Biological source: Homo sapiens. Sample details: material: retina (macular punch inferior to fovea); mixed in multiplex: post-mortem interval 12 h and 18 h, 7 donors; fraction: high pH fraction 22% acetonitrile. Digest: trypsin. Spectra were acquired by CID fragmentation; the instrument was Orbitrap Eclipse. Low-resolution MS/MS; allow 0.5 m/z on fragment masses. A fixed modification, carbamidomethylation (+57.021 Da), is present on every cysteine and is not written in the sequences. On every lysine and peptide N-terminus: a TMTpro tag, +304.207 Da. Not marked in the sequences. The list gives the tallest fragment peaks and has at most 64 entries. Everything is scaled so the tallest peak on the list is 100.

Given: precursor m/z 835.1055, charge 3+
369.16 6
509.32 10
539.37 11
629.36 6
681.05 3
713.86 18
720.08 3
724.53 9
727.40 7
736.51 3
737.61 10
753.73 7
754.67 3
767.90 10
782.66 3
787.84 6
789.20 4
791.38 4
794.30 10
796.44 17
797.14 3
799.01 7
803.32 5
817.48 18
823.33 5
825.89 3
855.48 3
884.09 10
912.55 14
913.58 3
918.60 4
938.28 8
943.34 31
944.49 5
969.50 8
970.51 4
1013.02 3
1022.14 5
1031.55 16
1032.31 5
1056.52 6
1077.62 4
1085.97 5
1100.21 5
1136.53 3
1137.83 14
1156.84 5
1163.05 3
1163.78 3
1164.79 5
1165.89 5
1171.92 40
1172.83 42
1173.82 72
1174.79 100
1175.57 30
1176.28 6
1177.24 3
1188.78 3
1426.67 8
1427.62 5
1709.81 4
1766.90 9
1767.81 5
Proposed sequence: KGP[Oxidation]P[Oxidation]GP[Oxidation]P[Oxidation]GSSGP[Oxidation]P[Oxidation]GPAGATGR (confidence 70%)
Neutral mass: 2502.295 Da
Explained peaks: {"629.36": "y7", "912.55": "y10 +P[Oxidation]P[Oxidation]G", "969.50": "y11 +G", "1056.52": "y12 +S", "1426.67": "y16", "713.86": "y16²⁺", "799.01": "y18²⁺ +P[Oxidation]G", "1709.81": "y19 +P[Oxidation]", "855.48": "y19²⁺", "1766.90": "y20 +G", "884.09": "y20²⁺", "737.61": "b1 +K", "794.30": "b2 +G", "1077.62": "b5 +P[Oxidation]P[Oxidation]G", "539.37": "b5²⁺", "681.05": "b8²⁺ +P[Oxidation]P[Oxidation]G", "724.53": "b9²⁺ +S", "767.90": "b10²⁺ +S", "796.44": "b11²⁺ +G", "938.28": "b14²⁺ +P[Oxidation]P[Oxidation]G", "1022.14": "b16²⁺ +PA", "1136.53": "b19²⁺ +GAT", "1172.83": "b6-H2O", "1173.82": "b6-NH3", "1013.02": "b16-H2O²⁺", "913.58": "y10 iso1", "970.51": "y11 iso1", "1427.62": "y16 iso1", "1767.81": "y20 iso1"}